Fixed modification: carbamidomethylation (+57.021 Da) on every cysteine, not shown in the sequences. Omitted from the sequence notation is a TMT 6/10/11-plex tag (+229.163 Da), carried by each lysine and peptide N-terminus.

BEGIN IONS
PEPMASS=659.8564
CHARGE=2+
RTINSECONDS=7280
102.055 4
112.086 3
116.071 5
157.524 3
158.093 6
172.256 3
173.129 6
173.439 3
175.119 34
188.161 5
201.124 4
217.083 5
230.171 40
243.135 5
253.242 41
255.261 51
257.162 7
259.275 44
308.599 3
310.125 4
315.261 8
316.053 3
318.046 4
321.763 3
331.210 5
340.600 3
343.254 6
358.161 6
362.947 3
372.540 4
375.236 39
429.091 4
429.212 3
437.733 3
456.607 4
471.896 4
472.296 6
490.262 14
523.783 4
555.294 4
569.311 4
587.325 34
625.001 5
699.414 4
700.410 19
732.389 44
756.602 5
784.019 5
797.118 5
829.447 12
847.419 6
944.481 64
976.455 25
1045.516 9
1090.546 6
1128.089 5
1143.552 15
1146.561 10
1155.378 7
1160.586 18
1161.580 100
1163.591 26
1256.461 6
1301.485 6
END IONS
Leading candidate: IEDLEDTVR - 99%
Elemental formula: C53[13C]4H96N13[15N]O21
Monoisotopic mass: 1317.6979 Da
Share of listed intensity explained: 46%
Bond coverage: 8 of 8
From protein: CAP-Gly domain-containing protein (MGAL_10B088758, A0A8B6E8G8)
Position in protein: 812-820
Species: Mytilus galloprovincialis
Precursor neutral mass: 1317.698 Da
Identified fragments: 102.06 imm E | 112.09 imm R-NH3 | 158.09 y1-NH3 | 175.12 y1 | 230.17 intact tag | 257.16 y2-NH3 | 315.26 a1 | 343.25 b1 | 358.16 internal EDL | 375.24 y3 | 472.30 b2 | 490.26 y4 | 569.31 b3-H2O | 587.33 b3 | 700.41 b4 | 732.39 y6 | 829.45 b5 | 847.42 y7 | 944.48 b6 | 976.46 y8 | 1045.52 b7

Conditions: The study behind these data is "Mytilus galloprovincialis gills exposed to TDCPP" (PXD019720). Sampled organism(s): Mytilus galloprovincialis. The sample: run type: fraction series; material: gills; mixed conditions: control, solvent control (acetone) and TDCPP 10 µg/L at 7 and 28 days; extract: high pH reversed-phase peptide fraction; fraction: fraction 1. Proteins were cut into peptides with trypsin. Measured on LTQ Orbitrap Elite.